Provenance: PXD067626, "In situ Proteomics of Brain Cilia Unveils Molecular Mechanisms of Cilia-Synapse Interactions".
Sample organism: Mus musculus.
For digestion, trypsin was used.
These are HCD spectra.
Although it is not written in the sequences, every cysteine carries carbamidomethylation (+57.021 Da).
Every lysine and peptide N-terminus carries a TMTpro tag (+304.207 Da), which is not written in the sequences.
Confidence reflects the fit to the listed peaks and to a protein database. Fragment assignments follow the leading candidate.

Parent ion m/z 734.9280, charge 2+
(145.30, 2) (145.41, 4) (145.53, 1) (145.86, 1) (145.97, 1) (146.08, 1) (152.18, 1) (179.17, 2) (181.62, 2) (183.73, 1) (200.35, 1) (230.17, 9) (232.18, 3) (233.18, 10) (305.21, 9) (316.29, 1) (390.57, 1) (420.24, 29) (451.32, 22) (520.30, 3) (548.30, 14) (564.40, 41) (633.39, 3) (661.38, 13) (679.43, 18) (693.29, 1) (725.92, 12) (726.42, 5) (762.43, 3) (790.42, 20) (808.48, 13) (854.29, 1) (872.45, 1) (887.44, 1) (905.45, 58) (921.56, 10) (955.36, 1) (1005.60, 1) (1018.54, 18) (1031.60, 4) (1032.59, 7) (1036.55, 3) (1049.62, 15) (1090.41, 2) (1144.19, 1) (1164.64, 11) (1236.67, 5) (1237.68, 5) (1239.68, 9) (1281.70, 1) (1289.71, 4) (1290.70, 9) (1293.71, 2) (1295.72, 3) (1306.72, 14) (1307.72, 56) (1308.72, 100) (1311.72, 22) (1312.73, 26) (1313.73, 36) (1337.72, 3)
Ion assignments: cleaved tag = 305.21, b_1 = 420.24, y_1 = 451.32, a_2 = 520.30, b_2 = 548.30, y_2 = 564.40, a_3 = 633.39, b_3 = 661.38, y_3 = 679.43, prec-H2O++ = 725.92, prec-NH3++ = 726.42, a_4 = 762.43, b_4 = 790.42, y_4 = 808.48, b_5-H2O = 887.44, b_5 = 905.45, y_5 = 921.56, b_6 = 1018.54, y_6-H2O = 1031.60, y_6-NH3 = 1032.59, y_6 = 1049.62
Shortlist:
1. DQLEDLK, probability 0.99
Modifications: only the fixed ones | Chemical formula: C52[13C]14H111N11[15N]4O21 | Monoisotopic mass: 1467.8430 Da | Precursor mass error: -1.1 ppm | Matched intensity: 47% | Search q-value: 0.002 | Protein: Rho-associated protein kinase 2 (Rock2, P70336) | Observed mass: 1467.841 Da | Order not fixed by the main ion series: none